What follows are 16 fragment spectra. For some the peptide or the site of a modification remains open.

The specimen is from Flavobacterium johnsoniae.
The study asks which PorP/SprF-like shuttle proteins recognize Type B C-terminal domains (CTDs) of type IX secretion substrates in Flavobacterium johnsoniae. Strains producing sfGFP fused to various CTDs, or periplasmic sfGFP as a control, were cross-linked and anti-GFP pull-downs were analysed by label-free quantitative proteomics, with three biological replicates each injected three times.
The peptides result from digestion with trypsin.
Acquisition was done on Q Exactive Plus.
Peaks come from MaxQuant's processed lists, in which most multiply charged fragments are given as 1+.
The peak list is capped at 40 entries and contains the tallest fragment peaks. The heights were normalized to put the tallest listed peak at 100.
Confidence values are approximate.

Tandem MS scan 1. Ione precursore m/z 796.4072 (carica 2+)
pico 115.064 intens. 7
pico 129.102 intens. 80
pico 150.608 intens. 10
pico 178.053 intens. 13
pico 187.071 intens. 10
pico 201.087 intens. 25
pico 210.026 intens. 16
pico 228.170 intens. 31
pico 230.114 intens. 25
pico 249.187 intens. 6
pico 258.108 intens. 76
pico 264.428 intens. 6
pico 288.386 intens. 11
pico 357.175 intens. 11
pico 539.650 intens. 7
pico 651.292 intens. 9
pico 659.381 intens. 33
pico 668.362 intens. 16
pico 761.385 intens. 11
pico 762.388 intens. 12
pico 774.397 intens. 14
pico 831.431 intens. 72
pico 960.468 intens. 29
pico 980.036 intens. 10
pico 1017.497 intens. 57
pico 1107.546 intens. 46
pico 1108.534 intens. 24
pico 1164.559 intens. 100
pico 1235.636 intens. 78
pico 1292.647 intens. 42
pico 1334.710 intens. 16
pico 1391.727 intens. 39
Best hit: [Carbamidomethyl]-EAVNYALQNKADAK (prob. 25%) or E[Carbamidomethyl]AVNYALQNKADAK (prob. 15%) or another sequence or form (prob. 60%)
Positional isomers that this scan does not fully resolve.
Measured neutral mass: 1590.800 Da
Marked peaks, assuming the first: y1-H2O at 129.10 | b1 at 187.07 | a2 at 230.11 | b2 at 258.11 | b3 at 357.18 | y11 at 1235.64 | y12 at 1334.71

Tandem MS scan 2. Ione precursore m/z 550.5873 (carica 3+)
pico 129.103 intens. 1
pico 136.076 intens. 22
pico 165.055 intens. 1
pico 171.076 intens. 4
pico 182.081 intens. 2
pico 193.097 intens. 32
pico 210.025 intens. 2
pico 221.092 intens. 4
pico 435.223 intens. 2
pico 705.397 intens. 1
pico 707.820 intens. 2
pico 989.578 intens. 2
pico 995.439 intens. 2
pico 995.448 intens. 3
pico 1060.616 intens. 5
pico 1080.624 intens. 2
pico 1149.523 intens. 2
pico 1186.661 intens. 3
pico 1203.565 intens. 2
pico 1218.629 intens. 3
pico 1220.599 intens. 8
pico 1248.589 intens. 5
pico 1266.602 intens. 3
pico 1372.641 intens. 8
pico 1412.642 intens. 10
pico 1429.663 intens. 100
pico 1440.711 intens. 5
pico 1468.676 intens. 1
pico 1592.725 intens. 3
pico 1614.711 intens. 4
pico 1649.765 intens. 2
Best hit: no confident match
Measured neutral mass: 1648.740 Da

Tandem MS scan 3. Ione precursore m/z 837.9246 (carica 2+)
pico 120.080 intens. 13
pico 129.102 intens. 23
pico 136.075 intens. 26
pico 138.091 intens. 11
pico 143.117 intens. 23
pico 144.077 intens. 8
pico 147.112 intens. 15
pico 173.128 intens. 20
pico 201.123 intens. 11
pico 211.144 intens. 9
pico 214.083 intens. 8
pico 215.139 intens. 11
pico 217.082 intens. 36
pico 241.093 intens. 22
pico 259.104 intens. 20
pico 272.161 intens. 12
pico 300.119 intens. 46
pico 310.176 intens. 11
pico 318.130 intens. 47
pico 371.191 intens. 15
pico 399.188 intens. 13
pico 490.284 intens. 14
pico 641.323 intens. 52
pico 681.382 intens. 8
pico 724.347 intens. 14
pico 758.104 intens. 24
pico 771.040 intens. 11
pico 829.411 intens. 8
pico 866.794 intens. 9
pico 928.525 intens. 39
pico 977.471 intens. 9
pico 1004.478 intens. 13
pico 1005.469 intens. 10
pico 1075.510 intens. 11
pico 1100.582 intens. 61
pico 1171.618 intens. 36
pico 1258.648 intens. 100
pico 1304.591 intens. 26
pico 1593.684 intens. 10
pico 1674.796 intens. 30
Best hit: SETVSAD[Carbamidomethyl]PEIVELTK (prob. 75%) or another sequence or form (prob. 25%)
Measured neutral mass: 1673.835 Da
Marked peaks: y1-H2O at 129.10 | y1 at 147.11 | int. TV-CO at 173.13 | int. TV at 201.12 | int. LT at 215.14 | b2 at 217.08 | b3-H2O at 300.12 | b3 at 318.13 | b4-H2O at 399.19 | y4 at 490.28 | int. PEIVEL at 681.38 | precursor-NH3 2+ at 829.41 | y8 at 928.53 | y9 at 1100.58 | y10 at 1171.62 | y11 at 1258.65

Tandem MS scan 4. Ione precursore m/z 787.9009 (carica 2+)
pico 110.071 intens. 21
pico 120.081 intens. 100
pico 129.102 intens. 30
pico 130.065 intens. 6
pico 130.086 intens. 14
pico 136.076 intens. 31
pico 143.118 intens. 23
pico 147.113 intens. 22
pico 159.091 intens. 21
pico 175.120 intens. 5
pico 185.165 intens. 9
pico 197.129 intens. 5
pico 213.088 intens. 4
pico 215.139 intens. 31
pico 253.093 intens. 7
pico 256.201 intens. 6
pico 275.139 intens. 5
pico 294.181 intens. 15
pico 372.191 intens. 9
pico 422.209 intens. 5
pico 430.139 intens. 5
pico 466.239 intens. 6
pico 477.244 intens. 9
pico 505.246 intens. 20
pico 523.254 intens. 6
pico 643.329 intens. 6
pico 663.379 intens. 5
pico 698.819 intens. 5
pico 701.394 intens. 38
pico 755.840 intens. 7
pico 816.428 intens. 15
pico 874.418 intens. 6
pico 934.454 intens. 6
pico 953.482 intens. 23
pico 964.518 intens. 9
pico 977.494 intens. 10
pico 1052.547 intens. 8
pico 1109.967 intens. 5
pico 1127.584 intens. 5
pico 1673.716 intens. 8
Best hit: [Formyl]-VFFTVHDPTTLNR (prob. 85%) or another sequence or form (prob. 15%)
Elemental formula: C72H107N19O21 | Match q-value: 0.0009 | Measured neutral mass: 1573.787 Da
Marked peaks: Imm-H at 110.07 | Imm-F at 120.08 | y1 at 175.12 | int. TL-H2O at 197.13 | int. DP at 213.09 | int. TL at 215.14 | int. HD at 253.09 | b2 at 275.14 | b3 at 422.21 | y8 2+ at 477.24 | b4-H2O at 505.25 | b4 at 523.25 | y6 at 701.39 | y7 at 816.43 | b7 at 874.42 | y8 at 953.48 | y9 at 1052.55

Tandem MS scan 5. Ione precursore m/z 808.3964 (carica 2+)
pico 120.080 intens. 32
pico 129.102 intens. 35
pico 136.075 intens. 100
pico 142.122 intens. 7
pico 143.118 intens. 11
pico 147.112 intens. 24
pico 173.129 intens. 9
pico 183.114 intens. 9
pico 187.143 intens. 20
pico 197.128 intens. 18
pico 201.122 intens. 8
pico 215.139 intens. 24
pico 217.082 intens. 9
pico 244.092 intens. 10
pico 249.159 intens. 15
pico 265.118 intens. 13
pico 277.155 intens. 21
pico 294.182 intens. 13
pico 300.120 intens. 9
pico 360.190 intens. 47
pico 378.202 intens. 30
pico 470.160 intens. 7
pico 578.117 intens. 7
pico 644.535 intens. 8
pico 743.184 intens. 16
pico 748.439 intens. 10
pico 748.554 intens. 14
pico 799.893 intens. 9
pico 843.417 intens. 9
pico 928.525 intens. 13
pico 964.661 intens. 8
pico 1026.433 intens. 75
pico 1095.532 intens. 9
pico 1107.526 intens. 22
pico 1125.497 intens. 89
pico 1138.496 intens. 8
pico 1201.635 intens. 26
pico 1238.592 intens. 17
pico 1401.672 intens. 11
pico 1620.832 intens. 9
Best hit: ITYLVND[Carbamidomethyl]TFDTEK (prob. 15%) or ITYLVNDTFD[Carbamidomethyl]TEK (prob. 10%) or ITYLVNDTFDTE[Carbamidomethyl]K (prob. 10%) or another sequence or form (prob. 65%)
Positional isomers that this scan does not fully resolve.
Measured neutral mass: 1614.778 Da
Marked peaks, assuming the first: Imm-F at 120.08 | y1-H2O at 129.10 | Imm-Y at 136.08 | y1 at 147.11 | a2 at 187.14 | b2-H2O at 197.13 | b2 at 215.14 | int. DT at 217.08 | int. YL-CO at 249.16 | int. TY at 265.12 | int. YL at 277.16 | b3-H2O at 360.19 | b3 at 378.20 | precursor-NH3 2+ at 799.89 | y8 at 1026.43 | b9-NH3 at 1107.53 | y9 at 1125.50 | y10 at 1238.59 | y11 at 1401.67

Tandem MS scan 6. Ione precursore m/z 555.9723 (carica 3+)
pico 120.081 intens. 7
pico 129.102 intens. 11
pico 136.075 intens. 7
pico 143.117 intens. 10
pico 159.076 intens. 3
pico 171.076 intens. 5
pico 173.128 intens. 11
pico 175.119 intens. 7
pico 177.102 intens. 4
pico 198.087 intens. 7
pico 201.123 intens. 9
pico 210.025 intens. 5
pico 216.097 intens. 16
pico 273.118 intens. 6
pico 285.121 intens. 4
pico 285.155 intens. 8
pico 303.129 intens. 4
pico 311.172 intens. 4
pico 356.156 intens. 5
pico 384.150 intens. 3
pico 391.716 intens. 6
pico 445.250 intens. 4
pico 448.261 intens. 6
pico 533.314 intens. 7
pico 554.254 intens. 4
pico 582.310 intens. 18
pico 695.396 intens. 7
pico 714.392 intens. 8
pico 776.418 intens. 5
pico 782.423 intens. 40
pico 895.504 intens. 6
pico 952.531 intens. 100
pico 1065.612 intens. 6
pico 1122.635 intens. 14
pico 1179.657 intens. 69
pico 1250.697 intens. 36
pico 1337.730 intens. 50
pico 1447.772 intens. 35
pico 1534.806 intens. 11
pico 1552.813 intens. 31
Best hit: ISQSAGGIGLSIH[Carbamidomethyl]NVR (prob. 35%) or another sequence or form (prob. 65%)
Measured neutral mass: 1664.895 Da
Marked peaks: int. SA at 159.08 | a2 at 173.13 | y1 at 175.12 | int. SQ-H2O at 198.09 | b2 at 201.12 | int. SQ at 216.10 | int. SAGG at 273.12 | int. SQS-H2O at 285.12 | int. GGIG at 285.16 | int. SQS at 303.13 | b3-H2O at 311.17 | y6 2+ at 391.72 | y7 2+ at 448.26 | y9 2+ at 533.31 | y4 at 582.31 | y5 at 695.40 | y6 at 782.42 | y7 at 895.50 | y8 at 952.53 | y9 at 1065.61 | y10 at 1122.64 | y11 at 1179.66 | y12 at 1250.70 | y13 at 1337.73 | y14-H2O at 1447.77 | y15-H2O at 1534.81 | y15 at 1552.81

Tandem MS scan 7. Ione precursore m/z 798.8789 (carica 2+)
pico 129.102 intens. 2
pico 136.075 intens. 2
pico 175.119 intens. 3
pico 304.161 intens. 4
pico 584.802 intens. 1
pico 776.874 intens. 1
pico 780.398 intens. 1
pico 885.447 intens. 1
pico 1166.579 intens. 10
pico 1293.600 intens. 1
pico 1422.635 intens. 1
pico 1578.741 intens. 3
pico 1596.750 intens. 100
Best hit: [Formyl]-VSTDTYAEIREER (prob. 25%) or VS[Formyl]TDTYAEIREER (prob. 10%) or another sequence or form (prob. 65%)
Positional isomers that this scan does not fully resolve.
Measured neutral mass: 1595.743 Da
Marked peaks, assuming the first: Imm-Y at 136.08 | y1 at 175.12 | y2 at 304.16 | y7-NH3 at 885.45 | y9 at 1166.58 | b11 at 1293.60 | b12 at 1422.64 | precursor at 1596.75

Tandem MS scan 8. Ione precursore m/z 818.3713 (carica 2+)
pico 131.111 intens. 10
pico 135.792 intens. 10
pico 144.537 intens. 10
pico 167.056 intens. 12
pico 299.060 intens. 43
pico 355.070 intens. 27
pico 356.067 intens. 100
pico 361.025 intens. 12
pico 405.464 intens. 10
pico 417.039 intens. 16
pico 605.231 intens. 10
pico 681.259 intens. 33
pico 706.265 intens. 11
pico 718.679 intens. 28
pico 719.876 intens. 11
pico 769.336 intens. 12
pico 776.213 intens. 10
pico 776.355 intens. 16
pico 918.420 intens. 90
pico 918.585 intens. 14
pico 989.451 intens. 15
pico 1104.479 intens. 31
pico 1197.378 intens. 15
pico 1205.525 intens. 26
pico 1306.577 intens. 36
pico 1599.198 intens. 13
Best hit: TDITTDAPETTEE[Carbamidomethyl]R (prob. 15%) or TDITTDAPETTE[Carbamidomethyl]ER (prob. 15%) or TDITTDAPE[Carbamidomethyl]TTEER (prob. 10%) or another sequence or form (prob. 60%)
Positional isomers that this scan does not fully resolve.
Measured neutral mass: 1634.728 Da
Marked peaks, assuming the first: y7 at 918.42 | y8 at 989.45 | y9 at 1104.48 | y10 at 1205.53 | y11 at 1306.58

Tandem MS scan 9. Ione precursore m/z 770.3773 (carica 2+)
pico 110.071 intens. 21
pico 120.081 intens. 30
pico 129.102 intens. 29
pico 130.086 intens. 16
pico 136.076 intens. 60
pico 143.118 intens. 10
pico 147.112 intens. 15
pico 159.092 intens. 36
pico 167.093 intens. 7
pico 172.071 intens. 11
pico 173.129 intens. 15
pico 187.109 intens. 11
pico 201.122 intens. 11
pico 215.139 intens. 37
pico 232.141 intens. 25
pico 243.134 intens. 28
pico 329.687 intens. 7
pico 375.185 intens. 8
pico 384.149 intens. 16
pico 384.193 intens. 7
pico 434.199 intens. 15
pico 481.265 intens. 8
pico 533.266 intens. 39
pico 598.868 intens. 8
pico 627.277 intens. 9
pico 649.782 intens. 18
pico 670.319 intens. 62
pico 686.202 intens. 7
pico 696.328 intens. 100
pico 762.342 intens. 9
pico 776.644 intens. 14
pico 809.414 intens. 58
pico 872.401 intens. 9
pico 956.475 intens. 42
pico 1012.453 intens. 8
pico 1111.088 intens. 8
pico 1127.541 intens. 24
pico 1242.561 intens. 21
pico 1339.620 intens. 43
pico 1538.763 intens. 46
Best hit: ISPDGNFLYVSD[Carbamidomethyl]R (prob. 25%) or another sequence or form (prob. 75%)
Measured neutral mass: 1538.740 Da
Marked peaks: Imm-F at 120.08 | Imm-Y at 136.08 | int. GN at 172.07 | a2 at 173.13 | int. VS at 187.11 | b2 at 201.12 | int. PDGN at 384.15 | y3 at 434.20 | y4 at 533.27 | y11 2+ at 670.32 | y5 at 696.33 | y6 at 809.41 | y7 at 956.48 | y9 at 1127.54 | y10 at 1242.56 | y11 at 1339.62

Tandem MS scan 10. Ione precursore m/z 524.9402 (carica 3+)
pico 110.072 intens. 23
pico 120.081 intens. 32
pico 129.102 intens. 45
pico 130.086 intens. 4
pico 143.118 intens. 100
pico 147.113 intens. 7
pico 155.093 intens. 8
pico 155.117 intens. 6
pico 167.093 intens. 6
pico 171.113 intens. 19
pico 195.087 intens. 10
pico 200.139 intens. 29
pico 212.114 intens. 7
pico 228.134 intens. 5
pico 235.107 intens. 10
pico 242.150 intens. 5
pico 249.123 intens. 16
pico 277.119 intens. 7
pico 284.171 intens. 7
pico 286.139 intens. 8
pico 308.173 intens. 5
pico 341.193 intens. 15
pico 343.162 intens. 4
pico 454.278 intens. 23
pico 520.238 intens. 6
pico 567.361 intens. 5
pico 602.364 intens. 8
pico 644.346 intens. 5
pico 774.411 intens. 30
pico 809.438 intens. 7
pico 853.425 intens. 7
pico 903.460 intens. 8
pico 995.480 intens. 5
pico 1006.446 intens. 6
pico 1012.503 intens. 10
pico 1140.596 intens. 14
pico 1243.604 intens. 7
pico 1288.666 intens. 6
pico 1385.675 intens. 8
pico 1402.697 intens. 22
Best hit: GIDFKEDSNILGHK (prob. 75%) or another sequence or form (prob. 25%)
Measured neutral mass: 1571.799 Da
Marked peaks: Imm-H at 110.07 | Imm-F at 120.08 | y1-H2O at 129.10 | y1-NH3 at 130.09 | a2 at 143.12 | y1 at 147.11 | int. GH-CO at 167.09 | b2 at 171.11 | int. GH at 195.09 | int. NI-CO at 200.14 | int. NI at 228.13 | y2 at 284.17 | b3 at 286.14 | int. LGH at 308.17 | y3 at 341.19 | y4 at 454.28 | int. DFKE at 520.24 | y5 at 567.36 | y9-NH3 at 995.48 | b9 at 1006.45 | y9 at 1012.50 | y10 at 1140.60 | y12-NH3 at 1385.68 | y12 at 1402.70

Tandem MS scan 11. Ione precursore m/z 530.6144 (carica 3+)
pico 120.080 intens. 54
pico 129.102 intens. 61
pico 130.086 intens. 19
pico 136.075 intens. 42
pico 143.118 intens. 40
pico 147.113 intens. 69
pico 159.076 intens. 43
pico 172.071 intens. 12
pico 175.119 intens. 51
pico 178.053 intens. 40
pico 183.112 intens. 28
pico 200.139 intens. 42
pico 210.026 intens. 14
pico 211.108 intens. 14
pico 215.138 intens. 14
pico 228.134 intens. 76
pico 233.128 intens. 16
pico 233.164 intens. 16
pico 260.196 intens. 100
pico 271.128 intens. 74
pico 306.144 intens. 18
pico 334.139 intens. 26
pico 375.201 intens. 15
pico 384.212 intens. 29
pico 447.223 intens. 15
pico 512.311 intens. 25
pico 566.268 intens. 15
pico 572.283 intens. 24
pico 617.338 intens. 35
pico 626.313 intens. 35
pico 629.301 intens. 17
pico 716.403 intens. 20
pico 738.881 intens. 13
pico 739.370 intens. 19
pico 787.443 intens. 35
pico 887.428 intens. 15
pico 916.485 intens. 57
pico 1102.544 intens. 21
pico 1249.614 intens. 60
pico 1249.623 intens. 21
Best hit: INIFE[Carbamidomethyl]EAVNNNKK (prob. 75%) or another sequence or form (prob. 25%)
Measured neutral mass: 1588.821 Da
Marked peaks: Imm-F at 120.08 | y1-H2O at 129.10 | y1-NH3 at 130.09 | y1 at 147.11 | a2 at 200.14 | b2-NH3 at 211.11 | b2 at 228.13 | int. NIF at 375.20 | int. IFE[Carbamidomethyl] at 447.22 | y5 at 617.34 | y6 at 716.40 | y12 2+ at 738.88 | y7 at 787.44 | y8 at 916.49 | y9 at 1102.54 | y10 at 1249.61

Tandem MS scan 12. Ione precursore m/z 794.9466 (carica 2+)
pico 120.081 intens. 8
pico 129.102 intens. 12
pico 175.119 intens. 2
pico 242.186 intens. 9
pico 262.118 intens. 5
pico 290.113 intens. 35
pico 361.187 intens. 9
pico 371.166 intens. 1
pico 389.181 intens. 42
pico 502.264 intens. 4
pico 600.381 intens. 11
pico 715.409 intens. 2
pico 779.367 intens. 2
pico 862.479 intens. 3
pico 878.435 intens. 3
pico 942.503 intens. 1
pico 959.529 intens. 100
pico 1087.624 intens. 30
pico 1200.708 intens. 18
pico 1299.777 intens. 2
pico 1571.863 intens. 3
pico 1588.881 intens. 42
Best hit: [Formyl]-NFVLKPFDVINVR (prob. 85%) or another sequence or form (prob. 15%)
Elemental formula: C75H117N19O19 | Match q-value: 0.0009 | Measured neutral mass: 1587.879 Da
Marked peaks: Imm-F at 120.08 | y1 at 175.12 | int. LK at 242.19 | a2 at 262.12 | b2 at 290.11 | a3 at 361.19 | b3 at 389.18 | b4 at 502.26 | y5 at 600.38 | y6 at 715.41 | y7 at 862.48 | y8-NH3 at 942.50 | y8 at 959.53 | y9 at 1087.62 | y10 at 1200.71 | y11 at 1299.78 | precursor at 1588.88

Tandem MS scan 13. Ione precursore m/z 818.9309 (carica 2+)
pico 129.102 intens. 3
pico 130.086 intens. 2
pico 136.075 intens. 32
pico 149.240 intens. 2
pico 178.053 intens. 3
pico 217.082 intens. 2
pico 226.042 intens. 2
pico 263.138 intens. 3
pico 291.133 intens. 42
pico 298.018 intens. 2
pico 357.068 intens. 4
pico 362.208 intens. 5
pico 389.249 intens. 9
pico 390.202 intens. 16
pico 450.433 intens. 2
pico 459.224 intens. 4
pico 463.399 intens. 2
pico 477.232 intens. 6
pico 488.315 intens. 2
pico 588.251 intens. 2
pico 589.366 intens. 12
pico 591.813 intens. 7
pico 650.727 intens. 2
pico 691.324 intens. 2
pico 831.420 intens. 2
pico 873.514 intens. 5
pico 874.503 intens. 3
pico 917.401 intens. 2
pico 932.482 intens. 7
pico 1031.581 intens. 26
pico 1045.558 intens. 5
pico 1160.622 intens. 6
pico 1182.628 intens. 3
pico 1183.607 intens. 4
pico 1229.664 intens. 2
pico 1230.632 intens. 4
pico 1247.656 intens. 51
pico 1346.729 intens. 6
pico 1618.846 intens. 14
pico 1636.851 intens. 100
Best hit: [Formyl]-VYVSEGTGNITVNKK (prob. 85%) or another sequence or form (prob. 15%)
Elemental formula: C71H117N19O25 | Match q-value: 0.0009 | Measured neutral mass: 1635.847 Da
Marked peaks: y1-H2O at 129.10 | y1-NH3 at 130.09 | Imm-Y at 136.08 | int. SE at 217.08 | a2 at 263.14 | b2 at 291.13 | a3 at 362.21 | y3 at 389.25 | b3 at 390.20 | b4-H2O at 459.22 | b4 at 477.23 | y4 at 488.32 | y5 at 589.37 | y8 at 873.51 | b9-H2O at 917.40 | y10 at 1031.58 | y11 at 1160.62 | y12-NH3 at 1230.63 | y12 at 1247.66 | y13 at 1346.73 | precursor at 1636.85

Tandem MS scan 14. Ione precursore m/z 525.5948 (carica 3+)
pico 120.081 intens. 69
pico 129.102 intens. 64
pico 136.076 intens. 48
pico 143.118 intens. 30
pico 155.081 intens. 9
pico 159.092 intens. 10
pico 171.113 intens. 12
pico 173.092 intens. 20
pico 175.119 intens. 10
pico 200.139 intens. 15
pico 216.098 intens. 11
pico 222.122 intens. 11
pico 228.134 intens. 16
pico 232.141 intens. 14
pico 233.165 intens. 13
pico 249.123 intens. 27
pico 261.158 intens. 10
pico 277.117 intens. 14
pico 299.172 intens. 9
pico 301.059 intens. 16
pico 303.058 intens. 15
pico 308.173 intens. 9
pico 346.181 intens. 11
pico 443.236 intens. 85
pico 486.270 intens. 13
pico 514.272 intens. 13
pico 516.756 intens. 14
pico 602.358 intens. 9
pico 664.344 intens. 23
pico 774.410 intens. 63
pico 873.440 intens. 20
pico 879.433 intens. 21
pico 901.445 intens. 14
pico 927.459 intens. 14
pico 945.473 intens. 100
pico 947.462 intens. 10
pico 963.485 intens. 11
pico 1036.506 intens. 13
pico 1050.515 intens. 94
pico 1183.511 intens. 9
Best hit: LFIH[Carbamidomethyl]TDYNAPNGR (prob. 25%) or LFIHTD[Carbamidomethyl]YNAPNGR (prob. 25%) or [Carbamidomethyl]-LFIHTDYNAPNGR (prob. 20%) or another sequence or form (prob. 30%)
Positional isomers that this scan does not fully resolve.
Measured neutral mass: 1573.763 Da
Marked peaks, assuming the first: Imm-F at 120.08 | Imm-Y at 136.08 | y1 at 175.12 | y4 2+ at 222.12 | y2 at 232.14 | a2 at 233.17 | y5-NH3 2+ at 249.12 | b2 at 261.16 | y3 at 346.18 | y4 at 443.24 | y5 at 514.27 | b7 at 947.46

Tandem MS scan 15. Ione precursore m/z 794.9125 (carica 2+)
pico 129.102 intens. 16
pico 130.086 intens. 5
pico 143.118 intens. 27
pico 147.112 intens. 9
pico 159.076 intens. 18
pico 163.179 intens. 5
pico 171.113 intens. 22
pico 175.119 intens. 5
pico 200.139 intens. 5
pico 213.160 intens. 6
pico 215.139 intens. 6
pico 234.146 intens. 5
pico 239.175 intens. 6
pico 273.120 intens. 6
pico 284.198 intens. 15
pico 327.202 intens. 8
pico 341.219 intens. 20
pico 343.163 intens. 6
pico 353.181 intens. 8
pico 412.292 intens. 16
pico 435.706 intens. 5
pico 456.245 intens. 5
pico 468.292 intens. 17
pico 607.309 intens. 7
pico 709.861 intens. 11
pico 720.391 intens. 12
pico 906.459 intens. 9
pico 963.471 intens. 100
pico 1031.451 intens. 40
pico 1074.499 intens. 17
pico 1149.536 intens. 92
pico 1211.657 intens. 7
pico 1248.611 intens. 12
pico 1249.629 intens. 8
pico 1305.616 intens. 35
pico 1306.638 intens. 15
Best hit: GILGVE[Carbamidomethyl]GGELNSTASK (prob. 75%) or another sequence or form (prob. 25%)
Measured neutral mass: 1587.810 Da
Marked peaks: y1-H2O at 129.10 | y1-NH3 at 130.09 | a2 at 143.12 | y1 at 147.11 | int. AS at 159.08 | b2 at 171.11 | y2 at 234.15 | b3 at 284.20 | b4 at 341.22 | int. GVE[Carbamidomethyl] at 343.16 | int. LGVE[Carbamidomethyl] at 456.25 | y6 at 607.31 | y14 2+ at 709.86 | y7 at 720.39 | y9 at 906.46 | y10 at 963.47 | y11 at 1149.54 | y12 at 1248.61 | y13 at 1305.62

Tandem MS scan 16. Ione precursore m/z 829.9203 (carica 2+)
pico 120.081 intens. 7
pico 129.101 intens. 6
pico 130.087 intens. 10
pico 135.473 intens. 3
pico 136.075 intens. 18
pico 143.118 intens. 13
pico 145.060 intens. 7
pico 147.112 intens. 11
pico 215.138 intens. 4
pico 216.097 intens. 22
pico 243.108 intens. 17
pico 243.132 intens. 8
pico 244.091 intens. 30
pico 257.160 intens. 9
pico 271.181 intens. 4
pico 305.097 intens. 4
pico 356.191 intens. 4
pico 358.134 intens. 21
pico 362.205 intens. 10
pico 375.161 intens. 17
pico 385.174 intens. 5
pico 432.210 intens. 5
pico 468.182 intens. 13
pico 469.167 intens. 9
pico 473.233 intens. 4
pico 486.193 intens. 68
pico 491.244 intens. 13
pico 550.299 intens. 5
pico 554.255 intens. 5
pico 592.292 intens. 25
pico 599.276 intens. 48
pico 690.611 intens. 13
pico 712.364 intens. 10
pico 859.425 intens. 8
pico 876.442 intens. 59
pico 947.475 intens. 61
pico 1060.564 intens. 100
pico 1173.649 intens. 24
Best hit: D[Carbamidomethyl]ANQILAGNITENTK (prob. 55%) or [Carbamidomethyl]-DANQILAGNITENTK (prob. 15%) or another sequence or form (prob. 30%)
Positional isomers that this scan does not fully resolve.
Measured neutral mass: 1657.826 Da
Marked peaks, assuming the first: y1-H2O at 129.10 | y1-NH3 at 130.09 | a1 at 145.06 | y1 at 147.11 | int. IT at 215.14 | a2 at 216.10 | int. NQ at 243.11 | b2 at 244.09 | int. NQI at 356.19 | b3 at 358.13 | y3 at 362.21 | b4-H2O at 468.18 | b4-NH3 at 469.17 | y4-H2O at 473.23 | b4 at 486.19 | y4 at 491.24 | y5 at 592.29 | b5 at 599.28 | b6 at 712.36 | y8-NH3 at 859.43 | y8 at 876.44 | y9 at 947.48 | y10 at 1060.56 | y11 at 1173.65